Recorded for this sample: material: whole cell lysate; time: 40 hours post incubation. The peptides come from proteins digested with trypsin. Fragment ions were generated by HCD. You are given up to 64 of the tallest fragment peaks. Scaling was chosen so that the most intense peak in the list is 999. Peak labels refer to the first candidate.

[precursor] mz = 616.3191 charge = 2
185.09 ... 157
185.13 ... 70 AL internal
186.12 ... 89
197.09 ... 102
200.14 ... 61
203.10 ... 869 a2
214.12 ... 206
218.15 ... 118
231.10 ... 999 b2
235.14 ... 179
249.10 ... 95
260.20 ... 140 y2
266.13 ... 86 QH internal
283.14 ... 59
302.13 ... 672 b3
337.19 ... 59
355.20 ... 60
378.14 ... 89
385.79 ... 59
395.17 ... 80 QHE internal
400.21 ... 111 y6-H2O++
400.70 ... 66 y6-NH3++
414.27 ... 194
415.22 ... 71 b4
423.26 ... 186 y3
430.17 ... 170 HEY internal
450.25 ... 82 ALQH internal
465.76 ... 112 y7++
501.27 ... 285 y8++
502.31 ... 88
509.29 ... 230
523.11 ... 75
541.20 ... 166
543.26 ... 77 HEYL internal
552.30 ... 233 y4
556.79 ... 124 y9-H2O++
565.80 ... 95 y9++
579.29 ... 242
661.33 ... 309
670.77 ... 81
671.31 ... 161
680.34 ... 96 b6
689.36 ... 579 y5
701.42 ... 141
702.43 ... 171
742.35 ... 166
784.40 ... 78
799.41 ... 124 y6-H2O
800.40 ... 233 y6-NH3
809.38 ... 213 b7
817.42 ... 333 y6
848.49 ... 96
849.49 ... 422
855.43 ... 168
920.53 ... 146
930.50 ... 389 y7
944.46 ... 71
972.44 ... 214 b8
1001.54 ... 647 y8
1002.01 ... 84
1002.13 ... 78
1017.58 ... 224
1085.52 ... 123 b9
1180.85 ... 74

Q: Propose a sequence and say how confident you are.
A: TEALQHEYLK
Confidence in the match: high, 99%

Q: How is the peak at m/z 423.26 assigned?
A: The peak at m/z 423.26 comes from y3, that is, the last 3 residues (YLK), charge 1+.

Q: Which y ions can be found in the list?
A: y2, y3, y4, y5, y6, y7, y8 and y9.